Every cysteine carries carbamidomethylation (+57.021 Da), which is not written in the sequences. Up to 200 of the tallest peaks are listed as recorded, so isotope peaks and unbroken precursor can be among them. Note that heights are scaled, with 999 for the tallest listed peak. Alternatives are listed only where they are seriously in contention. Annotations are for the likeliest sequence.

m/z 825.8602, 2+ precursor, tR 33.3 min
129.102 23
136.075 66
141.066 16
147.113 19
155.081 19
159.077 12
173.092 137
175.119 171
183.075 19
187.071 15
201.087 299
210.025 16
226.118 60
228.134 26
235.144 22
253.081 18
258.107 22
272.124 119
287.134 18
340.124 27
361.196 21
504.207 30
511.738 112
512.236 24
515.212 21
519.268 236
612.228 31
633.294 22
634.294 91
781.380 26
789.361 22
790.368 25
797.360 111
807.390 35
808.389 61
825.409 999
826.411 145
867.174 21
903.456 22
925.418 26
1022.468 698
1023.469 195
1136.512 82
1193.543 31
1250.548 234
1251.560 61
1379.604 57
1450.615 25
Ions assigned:
175.119 → y1 +R
361.196 → y2 +W
519.268 → y4 +GT
634.294 → y5 +D
797.360 → y6 +Y
925.418 → y7 +Q
1022.468 → y8 +P
511.738 → y8++
1136.512 → y9 +N
1193.543 → y10 +G
1250.548 → y11 +G
1379.604 → y12 +E
1450.615 → y13 +A
201.087 → b2 +AE
272.124 → b3 +A
515.212 → b6 +EGG
183.075 → b2-H2O
612.228 → b7-NH3
173.092 → a2
141.066 → internal GT-H2O
159.077 → internal GT
187.071 → internal EG
226.118 → internal PQ
258.107 → internal AEG
504.207 → internal PQYD
136.075 → immonium Y
512.236 → y8++ isotope
1023.469 → y8 isotope
1251.560 → y11 isotope
Putative peptide: AEAEGGNPQYDGTWR
Confidence: 99%
Calculated monoisotopic mass: 1649.7070 Da | Precursor mass error: -0.7 ppm | Matched intensity: 66% | Cleavages seen: 12 of 14 | Protein: glutamate--tRNA ligase (PANT1444_LOCUS14954, A0A7S0EZM0) | Location: 137-151 | Measured neutral mass: 1649.706 Da | Order not shown by the fragments: A1-E2, G12-T13

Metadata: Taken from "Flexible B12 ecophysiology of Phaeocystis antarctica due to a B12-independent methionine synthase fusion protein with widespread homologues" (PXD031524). This sample is of Phaeocystis antarctica origin. Digestion of the proteins employed trypsin. Instrument of acquisition: Q Exactive.